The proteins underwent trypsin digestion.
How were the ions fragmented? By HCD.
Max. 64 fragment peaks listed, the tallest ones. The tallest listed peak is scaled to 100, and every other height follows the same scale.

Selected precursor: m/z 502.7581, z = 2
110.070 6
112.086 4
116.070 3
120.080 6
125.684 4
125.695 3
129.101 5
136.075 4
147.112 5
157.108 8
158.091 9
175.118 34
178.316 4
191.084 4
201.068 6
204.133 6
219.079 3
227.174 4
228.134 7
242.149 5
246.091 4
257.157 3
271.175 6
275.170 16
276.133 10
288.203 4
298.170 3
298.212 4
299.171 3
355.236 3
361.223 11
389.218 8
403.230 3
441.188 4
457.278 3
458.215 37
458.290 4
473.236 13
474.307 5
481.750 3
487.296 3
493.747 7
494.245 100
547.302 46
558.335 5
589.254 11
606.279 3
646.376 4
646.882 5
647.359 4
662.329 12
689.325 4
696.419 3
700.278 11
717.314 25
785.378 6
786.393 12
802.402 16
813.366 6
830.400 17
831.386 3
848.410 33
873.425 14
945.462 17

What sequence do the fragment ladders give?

The precursor has m/z 502.7581 and charge 2+, which gives a neutral mass of 1003.502 Da.

Starting from water plus a proton (19.018), the y series reads from the C-terminus:
y1 175.118: +156.100 = R
y2 288.203: +113.085 = L/I
y4 547.302: +259.099 = possibly M + Q (order not shown)
y5 662.329: +115.027 = D
y6 848.410: +186.081 = W
Gap between the last y ion and the whole peptide (MH+): 156.10 = R

b ions in order from the N-terminus, measured from a proton (1.007):
b? 458.215: +457.208 = an open gap
b? 589.254: +131.039 = M
b? 717.314: +128.060 = Q
b? 830.400: +113.086 = L/I
Step from the final b ion to the whole peptide (MH+ - H2O): 156.10 = R

Spectrum assigned to RWDMQIR (calc. 1003.502 Da). The mass differences alone cannot distinguish L from I.

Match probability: 99%
Annotated peaks:
494.25,parent-NH3^2
547.30,y4
458.22,b3
175.12,y1
848.41,y6
717.31,b5
830.40,b6
802.40,a6
662.33,y5
589.25,b4
158.09,y1-NH3
157.11,y1-H2O
271.18,y2-NH3
813.37,b6-NH3
242.15,int QI
288.20,y2
441.19,b3-NH3
112.09,imm R-NH3
831.39,y6-NH3
Further peaks fit a co-eluting peptide: MSC(nem)AQALR, charge 2, m/z 502.74; its peaks: b2 219.08, y4 487.30, y5 558.34, y6 786.39, y7 873.43